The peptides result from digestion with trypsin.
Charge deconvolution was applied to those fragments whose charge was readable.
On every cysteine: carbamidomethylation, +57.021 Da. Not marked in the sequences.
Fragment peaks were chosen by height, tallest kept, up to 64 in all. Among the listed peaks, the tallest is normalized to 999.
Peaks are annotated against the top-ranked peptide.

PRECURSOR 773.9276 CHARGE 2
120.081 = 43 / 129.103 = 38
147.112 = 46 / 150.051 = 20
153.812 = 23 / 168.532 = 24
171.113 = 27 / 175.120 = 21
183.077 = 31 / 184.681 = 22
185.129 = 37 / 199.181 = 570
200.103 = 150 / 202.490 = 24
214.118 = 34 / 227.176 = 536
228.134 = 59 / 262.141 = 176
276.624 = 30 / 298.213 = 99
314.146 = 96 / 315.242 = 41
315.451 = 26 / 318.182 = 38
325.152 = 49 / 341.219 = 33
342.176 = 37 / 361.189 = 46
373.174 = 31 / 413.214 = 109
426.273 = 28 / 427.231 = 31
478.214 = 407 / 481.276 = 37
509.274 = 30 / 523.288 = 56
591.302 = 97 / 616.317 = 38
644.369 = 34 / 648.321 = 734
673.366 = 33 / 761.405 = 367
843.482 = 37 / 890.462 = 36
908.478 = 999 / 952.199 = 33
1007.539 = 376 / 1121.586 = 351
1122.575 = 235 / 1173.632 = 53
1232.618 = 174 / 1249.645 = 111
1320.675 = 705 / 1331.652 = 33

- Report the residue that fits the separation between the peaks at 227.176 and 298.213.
  The gap amounts to 71.037; the matching residue is alanine (A) at residue mass 71.037.

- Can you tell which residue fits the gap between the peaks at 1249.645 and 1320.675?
  Taking the difference yields 71.030, in agreement with alanine (A), residue mass 71.037.

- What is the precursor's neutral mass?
  Neutral mass: 1545.841 Da; formula: (m/z − 1.00728) × 2.

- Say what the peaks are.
  147.11 → y1
262.14 → y2
478.21 → y4
591.30 → y5
648.32 → y6
761.41 → y7
908.48 → y8
1007.54 → y9
1121.59 → y10
1249.65 → y11
1320.68 → y12
227.18 → b2
298.21 → b3
426.27 → b4
129.10 → y1-H2O
373.17 → y3-H2O
890.46 → y8-H2O
1232.62 → y11-NH3
616.32 → y11-H2O++
523.29 → b5-NH3
199.18 → a2
171.11 → int. LG
185.13 → int. LA
200.10 → int. AQ
214.12 → int. NV
314.15 → int. AQN
318.18 → int. FLG
342.18 → int. QNV
361.19 → int. NVF
413.21 → int. AQNV
427.23 → int. LAQN
120.08 → F immonium

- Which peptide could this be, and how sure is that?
  1. ILAQNVFLGISEDK 99%

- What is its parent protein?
  LOW QUALITY PROTEIN: CLK4-associating serine/arginine rich protein (LOC118267526, A0A9R0DNQ5, Spodoptera frugiperda), residues 116 to 129 (not unique: other genes encoding it, 2).

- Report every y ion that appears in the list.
  y1, y2, y4, y5, y6, y7, y8, y9, y10, y11 and y12.

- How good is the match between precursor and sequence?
  Calc. m/z 773.9274, error +0.3 ppm.

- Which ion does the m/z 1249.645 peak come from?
  The peak at m/z 1249.645 belongs to y11, i.e. the last 11 residues (QNVFLGISEDK), charge 1+.